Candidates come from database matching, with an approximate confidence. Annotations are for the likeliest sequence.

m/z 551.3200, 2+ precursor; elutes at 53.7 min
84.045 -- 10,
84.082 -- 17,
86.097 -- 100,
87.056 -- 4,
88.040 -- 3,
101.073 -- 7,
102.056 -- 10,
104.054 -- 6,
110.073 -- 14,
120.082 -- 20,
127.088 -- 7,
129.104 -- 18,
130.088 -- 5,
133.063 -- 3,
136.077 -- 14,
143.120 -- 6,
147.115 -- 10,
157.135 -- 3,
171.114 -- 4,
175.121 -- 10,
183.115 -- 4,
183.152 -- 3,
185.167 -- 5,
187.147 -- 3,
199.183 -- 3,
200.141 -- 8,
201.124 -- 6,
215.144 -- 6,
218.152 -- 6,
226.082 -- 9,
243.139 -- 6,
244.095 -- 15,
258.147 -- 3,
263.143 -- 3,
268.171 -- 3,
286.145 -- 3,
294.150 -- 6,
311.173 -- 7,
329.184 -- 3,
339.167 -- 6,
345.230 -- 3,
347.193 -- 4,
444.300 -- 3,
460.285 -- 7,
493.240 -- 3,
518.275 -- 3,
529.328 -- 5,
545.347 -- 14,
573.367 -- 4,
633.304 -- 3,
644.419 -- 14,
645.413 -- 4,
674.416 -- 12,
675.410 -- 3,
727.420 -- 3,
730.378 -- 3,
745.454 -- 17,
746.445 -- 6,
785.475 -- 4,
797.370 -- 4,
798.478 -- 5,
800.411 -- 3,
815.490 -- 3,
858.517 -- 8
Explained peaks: [(84.045, "imm(E-H2O)"), (84.082, "imm(K-NH3)"), (86.097, "imm(L/I)"), (87.056, "imm(N)"), (102.056, "a1"), (129.104, "y1-H2O"), (130.088, "y1-NH3"), (147.115, "y1"), (200.141, "y2-H2O"), (201.124, "y2-NH3"), (218.152, "y2"), (226.082, "b2-H2O"), (243.139, "int LE"), (244.095, "b2"), (329.184, "a3"), (339.167, "b3-H2O"), (347.193, "y3"), (460.285, "y4"), (573.367, "y5"), (674.416, "y6"), (745.454, "y7")]
Putative peptide: ENIATILEAK
Confidence in the match: 99%
PTMs: none
Theoretical neutral mass: 1100.6077 Da
Backbone bonds with an ion: 8 of 9
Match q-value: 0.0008
Order not fixed by the main ion series: E1-N2

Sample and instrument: Sample: Homo sapiens. Sample details: strain: HK-2; material: cells. Proteolysis: trypsin. MS/MS on Q Exactive, fragmentation by HCD.